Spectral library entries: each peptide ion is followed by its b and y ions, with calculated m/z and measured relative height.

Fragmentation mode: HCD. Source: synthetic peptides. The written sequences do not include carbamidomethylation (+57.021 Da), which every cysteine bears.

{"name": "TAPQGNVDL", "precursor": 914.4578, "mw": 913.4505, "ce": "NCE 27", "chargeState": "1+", "moz": [398.203, 455.225, 517.262, 569.268, 645.320, 668.336, 742.373, 783.363, 813.410], "h": [20, 20, 20, 40, 20, 90, 999, 20, 20], "annotation": ["b4", "b5", "y5", "b6", "y6", "b7", "y7", "b8", "y8"]}

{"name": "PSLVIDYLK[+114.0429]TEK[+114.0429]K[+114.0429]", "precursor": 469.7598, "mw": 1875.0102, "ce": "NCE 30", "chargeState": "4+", "moz": [185.092, 245.133, 261.156, 298.176, 367.196, 397.245, 417.895, 488.265, 503.294, 510.329, 544.807, 625.356, 632.336, 683.852, 733.384, 740.394, 788.419, 789.928, 901.503, 975.522, 1088.606], "h": [140, 10, 350, 529, 50, 999, 10, 430, 260, 180, 270, 519, 70, 60, 280, 20, 150, 10, 10, 120, 20], "annotation": ["b2", "y4^3", "y1", "b3", "y4^2", "b4", "y7^3", "y5^2", "y2", "b5", "y6^2", "b6", "y3", "y8^2", "y4", "y9^2", "b7", "y10^2", "b8", "y5", "y6"]}

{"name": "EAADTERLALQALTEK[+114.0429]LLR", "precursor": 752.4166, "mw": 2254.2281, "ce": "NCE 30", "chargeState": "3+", "moz": [175.119, 201.087, 272.124, 288.203, 401.287, 437.261, 479.235, 493.803, 529.322, 535.777, 599.807, 635.325, 643.425, 772.468, 820.004, 873.515, 884.526, 886.427, 935.049, 957.464, 986.599, 992.563, 1028.081, 1057.636, 1063.600, 1070.548, 1185.695, 1198.606, 1269.643, 1382.727], "h": [280, 220, 40, 130, 110, 140, 70, 120, 70, 80, 240, 210, 180, 270, 70, 999, 70, 70, 170, 190, 380, 270, 440, 340, 70, 260, 110, 60, 140, 70], "annotation": ["y1", "b2", "b3", "y2", "y3", "y6^2", "b9^2", "y7^2", "y8^2", "b10^2", "b11^2", "b12^2", "y4", "y5", "y13^2", "y6", "y14^2", "b8", "y15^2", "b9", "y7", "y16^2", "y17^2", "y8", "y18^2", "b10", "y9", "b11", "b12", "b13"]}

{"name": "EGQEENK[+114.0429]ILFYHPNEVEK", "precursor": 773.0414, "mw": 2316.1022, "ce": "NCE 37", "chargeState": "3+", "moz": [147.113, 187.071, 276.155, 315.130, 358.185, 375.224, 426.714, 444.173, 504.266, 508.246, 581.780, 618.309, 638.322, 687.258, 694.864, 715.362, 852.421, 929.396, 1015.484, 1162.553, 1275.637, 1388.721], "h": [200, 30, 100, 110, 20, 110, 70, 30, 70, 30, 30, 120, 40, 20, 20, 999, 160, 20, 120, 110, 150, 50], "annotation": ["y1", "b2", "y2", "b3", "y6^2", "y3", "y7^2", "b4", "y4", "y8^2", "y9^2", "y5", "y10^2", "b6", "y11^2", "y6", "y7", "b7", "y8", "y9", "y10", "y11"]}

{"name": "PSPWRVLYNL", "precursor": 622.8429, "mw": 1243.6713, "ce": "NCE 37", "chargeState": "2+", "moz": [132.102, 185.092, 246.145, 312.666, 362.200, 409.208, 418.742, 522.292, 530.801, 723.394, 777.462, 836.478, 963.541, 999.541, 1060.594, 1113.584, 1147.626], "h": [120, 390, 140, 30, 30, 30, 40, 130, 30, 80, 100, 170, 180, 120, 999, 80, 390], "annotation": ["y1", "b2", "y2", "b5^2", "b6^2", "y3", "b7^2", "y4", "y8^2", "b6", "y6", "b7", "y7", "b8", "y8", "b9", "y9"]}

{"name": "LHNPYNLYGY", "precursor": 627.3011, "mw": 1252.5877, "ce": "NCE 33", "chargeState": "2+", "moz": [182.081, 239.103, 251.150, 365.193, 370.180, 402.166, 426.722, 625.309, 739.352, 852.436, 1015.500, 1072.521], "h": [999, 699, 320, 310, 90, 110, 40, 80, 509, 679, 130, 80], "annotation": ["y1", "y2", "b2", "b3", "b6^2", "y3", "b7^2", "b5", "b6", "b7", "b8", "b9"]}

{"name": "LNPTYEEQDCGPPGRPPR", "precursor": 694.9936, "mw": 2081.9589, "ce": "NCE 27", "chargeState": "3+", "moz": [228.134, 497.256, 554.769, 618.799, 683.320, 747.841, 829.373, 879.897, 928.423, 985.445], "h": [197, 84, 42, 56, 141, 183, 281, 169, 999, 42], "annotation": ["b2", "y9^2", "y10^2", "y11^2", "y12^2", "y13^2", "y14^2", "y15^2", "y16^2", "y17^2"]}

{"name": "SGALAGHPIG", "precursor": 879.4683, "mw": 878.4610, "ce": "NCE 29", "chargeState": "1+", "moz": [286.176, 329.182, 400.219, 423.235, 457.241, 480.257, 551.294, 594.299, 664.378, 691.352, 804.436], "h": [140, 30, 50, 100, 60, 120, 80, 999, 30, 50, 150], "annotation": ["y3", "b4", "b5", "y4", "b6", "y5", "y6", "b7", "y7", "b8", "b9"]}

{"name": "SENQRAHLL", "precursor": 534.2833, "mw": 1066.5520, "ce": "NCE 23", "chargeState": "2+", "moz": [217.082, 245.186, 382.245, 412.194, 426.246, 453.282, 468.736, 490.767, 609.383, 615.284, 686.322, 737.442, 823.381, 851.485], "h": [70, 150, 50, 649, 160, 20, 999, 20, 40, 30, 100, 30, 300, 100], "annotation": ["b2", "y2", "y3", "b7^2", "y7^2", "y4", "b8^2", "y8^2", "y5", "b5", "b6", "y6", "b7", "y7"]}

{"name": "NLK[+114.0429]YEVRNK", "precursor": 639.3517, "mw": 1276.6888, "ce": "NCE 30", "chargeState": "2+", "moz": [147.113, 228.134, 261.156, 417.257, 470.272, 516.325, 525.788, 566.299, 582.330, 633.336, 645.368, 762.378, 808.431, 861.446, 1050.569, 1131.591], "h": [180, 120, 679, 160, 430, 210, 689, 40, 480, 70, 280, 60, 999, 40, 470, 70], "annotation": ["y1", "b2", "y2", "y3", "b3", "y4", "y7^2", "b8^2", "y8^2", "b4", "y5", "b5", "y6", "b6", "y7", "b8"]}

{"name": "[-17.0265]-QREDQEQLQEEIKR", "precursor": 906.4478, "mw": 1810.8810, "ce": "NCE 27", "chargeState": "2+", "moz": [175.119, 268.140, 303.214, 397.183, 416.298, 512.210, 545.341, 640.269, 769.311, 802.442, 915.526, 1043.584, 1172.627, 1267.555, 1300.686, 1396.598, 1415.713, 1637.777], "h": [829, 60, 70, 60, 210, 999, 160, 70, 200, 80, 60, 160, 100, 180, 559, 150, 70, 450], "annotation": ["y1", "b2", "y2", "b3", "y3", "b4", "y4", "b5", "b6", "y6", "y7", "y8", "y9", "b10", "y10", "b11", "y11", "b13"]}

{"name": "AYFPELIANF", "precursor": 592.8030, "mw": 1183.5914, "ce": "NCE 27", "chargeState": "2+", "moz": [166.086, 235.108, 280.129, 351.166, 382.176, 464.250, 577.334, 608.271, 721.356, 803.430, 834.440, 905.477, 950.498, 1019.520], "h": [719, 999, 569, 250, 240, 150, 40, 120, 679, 619, 480, 210, 260, 80], "annotation": ["y1", "b2", "y2", "y3", "b3", "y4", "y5", "b5", "b6", "y7", "b7", "b8", "y8", "b9"]}

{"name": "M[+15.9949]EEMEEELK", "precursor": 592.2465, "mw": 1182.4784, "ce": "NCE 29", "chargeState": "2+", "moz": [147.113, 260.197, 277.085, 389.239, 406.128, 518.282, 537.168, 647.325, 666.211, 778.365, 795.254, 907.408, 924.296, 1036.450], "h": [320, 440, 480, 150, 430, 350, 60, 440, 30, 819, 20, 999, 50, 290], "annotation": ["y1", "y2", "b2", "y3", "b3", "y4", "b4", "y5", "b5", "y6", "b6", "y7", "b7", "y8"]}